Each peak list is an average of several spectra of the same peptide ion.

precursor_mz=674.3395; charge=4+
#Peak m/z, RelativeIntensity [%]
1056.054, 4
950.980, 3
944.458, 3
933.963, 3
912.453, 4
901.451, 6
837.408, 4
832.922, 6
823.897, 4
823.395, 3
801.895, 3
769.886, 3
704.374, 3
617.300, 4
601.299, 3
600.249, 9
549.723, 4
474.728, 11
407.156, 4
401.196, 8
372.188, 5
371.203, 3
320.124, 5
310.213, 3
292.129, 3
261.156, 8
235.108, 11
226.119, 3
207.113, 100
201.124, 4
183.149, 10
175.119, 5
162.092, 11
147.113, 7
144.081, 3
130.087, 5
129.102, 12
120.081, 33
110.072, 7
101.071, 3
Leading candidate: SFGDIPLVHGM(+15.99)PFISGIGIEALQNK with a potassium ion in place of a proton (+37.956 Da); the site is not settled (prob. 0.85); else something else (prob. 0.15)
Protein: PTS system galactitol-specific EIIB component (gatB, P37188) | Taxon: Escherichia coli
Fragment annotation: 147.113 = y1 +K, 261.156 = y2 +N, 235.108 = b2 +SF, 292.129 = b3 +G, 407.156 = b4 +D, 129.102 = y1-H2O, 130.087 = y1-NH3, 371.203 = y3-H2O, 372.188 = y3-NH3, 207.113 = a2, 201.124 = internal IS, 310.213 = internal PLV, 320.124 = internal FGD, 101.071 = imm(Q), 110.072 = imm(H), 120.081 = imm(F)

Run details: Source organism: Escherichia coli. These are HCD spectra.